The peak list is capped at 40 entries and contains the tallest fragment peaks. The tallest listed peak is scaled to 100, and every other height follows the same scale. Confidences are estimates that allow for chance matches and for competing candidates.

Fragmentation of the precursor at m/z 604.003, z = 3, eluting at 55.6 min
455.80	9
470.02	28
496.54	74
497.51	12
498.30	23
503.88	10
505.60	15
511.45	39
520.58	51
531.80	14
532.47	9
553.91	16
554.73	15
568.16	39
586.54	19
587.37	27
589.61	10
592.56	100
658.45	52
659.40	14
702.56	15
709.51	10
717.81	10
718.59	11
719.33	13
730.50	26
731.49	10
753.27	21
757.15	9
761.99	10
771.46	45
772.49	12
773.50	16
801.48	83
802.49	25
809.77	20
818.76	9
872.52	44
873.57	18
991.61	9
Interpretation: AFRGAAGVAHTLANNAIR
Confidence: confident
Calculated monoisotopic mass: 1808.9758 Da | Matched intensity: 53% | Backbone bonds with an ion: 9 of 17 | Taxon: Rhizobium leguminosarum | Residues whose order the peaks leave open: A1-R3, G4-V8, N14-A16
Fragment ions: b10^2+ at 470.02, y9^2+ at 505.60, b11-18^2+ at 511.45, b11^2+ at 520.58, y5 at 587.37, y6 at 658.45, y6 isotope at 659.40, y15^2+ at 718.59, b8 at 730.50, b8 isotope at 731.49, b16^2+ at 761.99, y7 at 771.46, y7 isotope at 772.49, b9 at 801.48, b9 isotope at 802.49, b17^2+ at 818.76, y8 at 872.52, y8 isotope at 873.57, y9-18 at 991.61

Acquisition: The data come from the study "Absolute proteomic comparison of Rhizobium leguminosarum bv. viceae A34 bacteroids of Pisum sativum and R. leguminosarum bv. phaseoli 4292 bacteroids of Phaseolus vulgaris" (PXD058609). The sample: material: root nodule bacteroids. Digested with trypsin. Which instrument and fragmentation? LTQ Orbitrap and CID. Low-resolution MS/MS; allow 0.5 m/z on fragment masses.